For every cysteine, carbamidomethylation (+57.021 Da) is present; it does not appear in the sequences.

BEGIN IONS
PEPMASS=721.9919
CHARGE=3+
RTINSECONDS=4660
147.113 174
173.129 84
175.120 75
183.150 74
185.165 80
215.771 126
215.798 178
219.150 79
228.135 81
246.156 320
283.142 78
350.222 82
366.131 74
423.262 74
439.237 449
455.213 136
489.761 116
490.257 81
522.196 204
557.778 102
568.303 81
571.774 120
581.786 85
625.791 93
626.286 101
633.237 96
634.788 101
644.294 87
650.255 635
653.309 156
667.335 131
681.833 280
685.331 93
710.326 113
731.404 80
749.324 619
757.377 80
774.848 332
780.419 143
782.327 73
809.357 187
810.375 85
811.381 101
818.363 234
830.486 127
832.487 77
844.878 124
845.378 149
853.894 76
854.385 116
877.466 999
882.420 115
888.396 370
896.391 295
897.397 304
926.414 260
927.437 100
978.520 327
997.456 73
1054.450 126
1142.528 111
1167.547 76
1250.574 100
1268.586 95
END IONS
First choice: GPQLFHMDPSGTFVQ(+0.98)CDAR - 35%; alternatively none of these - 65%
Fragment ions: y1 175.120 | y2 246.156 | y5 650.255 | y6 749.324 | y7 896.391 | y8 997.456 | y9 1054.450 | b3 283.142 | b7 811.381 | b8 926.414 | b11 1167.547 | b12 1268.586 | b12++ 634.788 | y5-NH3 633.237 | b12-H2O 1250.574 | b12-H2O++ 625.791 | b12-NH3++ 626.286 | y7 isotope 897.397

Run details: Sample from Bos taurus. The sample: material: testes parenchyma. The proteins were cleaved with trypsin. Instrument: Q Exactive, HCD.